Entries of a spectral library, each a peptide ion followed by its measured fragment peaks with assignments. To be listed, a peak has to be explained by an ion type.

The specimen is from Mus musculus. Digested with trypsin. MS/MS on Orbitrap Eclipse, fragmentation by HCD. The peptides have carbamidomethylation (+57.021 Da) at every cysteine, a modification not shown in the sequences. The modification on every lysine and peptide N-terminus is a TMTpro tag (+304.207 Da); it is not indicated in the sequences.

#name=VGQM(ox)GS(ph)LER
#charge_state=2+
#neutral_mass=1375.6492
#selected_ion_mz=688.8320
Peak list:
175.119[0.29] "y1"
305.214[0.29] "cleaved tag"
376.287[0.14] "a1"
404.282[0.19] "b1"
417.245[0.10] "y3"
543.288[0.08] "y5-H3PO4"
561.367[0.11] "a3"
589.362[0.10] "b3"
639.843[1.00] "precursor-H3PO4 2+"
656.832[0.11] "precursor-CH4SO 2+"
875.403[0.07] "y8-H3PO4"
Probability: 0.98

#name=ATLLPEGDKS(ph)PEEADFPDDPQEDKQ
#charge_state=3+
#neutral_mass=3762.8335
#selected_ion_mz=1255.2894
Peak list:
305.214[1.00] "cleaved tag"
328.114[0.08] "int. PDD"
348.256[0.18] "a1"
355.161[0.09] "int. PQE"
376.251[0.47] "b1"
449.305[0.11] "a2"
459.288[0.09] "b2-H2O"
477.299[0.54] "b2"
562.354[0.08] "y2-NH3"
562.388[0.14] "a3"
572.372[0.15] "b3-H2O"
579.378[0.52] "y2"
590.383[0.78] "b3"
675.473[0.09] "a4"
694.405[0.18] "y3"
703.467[0.76] "b4"
801.971[0.14] "b10-H3PO4 2+"
823.447[0.16] "y4"
929.560[0.11] "b6"
1030.547[0.08] "y6-H2O"
1048.558[0.80] "y6"
1163.588[0.13] "y7"
1309.671[0.08] "b19-H3PO4 2+"
1375.664[0.26] "y9"
Probability: 0.99

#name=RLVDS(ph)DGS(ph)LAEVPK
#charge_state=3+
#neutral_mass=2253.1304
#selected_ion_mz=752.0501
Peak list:
274.690[0.16] "y2 2+"
305.214[0.15] "cleaved tag"
394.751[0.13] "b4 2+"
429.261[0.06] "b5-H3PO4 2+"
451.320[0.31] "y1"
486.775[0.14] "b6-H3PO4 2+"
515.285[0.05] "b7-H3PO4 2+"
548.373[1.00] "y2"
598.786[0.11] "b8-H3PO4 2+"
647.441[0.10] "y3"
655.327[0.05] "b9-H3PO4 2+"
755.366[0.07] "b11-H3PO4 2+"
755.868[0.12] "b11-H3PO4 2+ isotope"
776.483[0.06] "y4"
788.494[0.05] "b4"
847.520[0.05] "y5"
Probability: 0.99

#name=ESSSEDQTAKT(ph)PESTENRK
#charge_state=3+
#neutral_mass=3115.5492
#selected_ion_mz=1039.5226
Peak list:
305.214[0.47] "cleaved tag"
361.235[0.08] "y3 2+"
406.262[0.09] "a1"
434.256[0.37] "b1"
451.319[0.25] "y1"
519.796[0.19] "y6 2+"
521.289[0.24] "b2"
608.321[0.08] "b3"
632.844[0.49] "y8 2+"
704.437[0.07] "y3-NH3"
721.463[0.32] "y3"
824.396[0.11] "b5"
836.437[0.12] "b10 2+"
850.504[0.07] "y4"
877.955[0.36] "b11-H3PO4 2+"
878.456[0.43] "b11-H3PO4 2+ isotope"
939.422[0.50] "b6"
951.555[0.09] "y5"
1006.864[0.29] "precursor-H3PO4 3+"
1067.480[0.16] "b7"
1168.528[0.11] "b8"
1239.568[0.09] "b9"
1240.569[0.09] "b9 isotope"
1246.671[0.12] "y8-H2O"
1247.660[0.17] "y8-NH3"
1264.681[1.00] "y8"
1347.718[0.27] "y9-H3PO4"
1754.904[0.09] "b11-H3PO4"
1755.909[0.12] "b11-H3PO4 isotope"
Probability: 0.99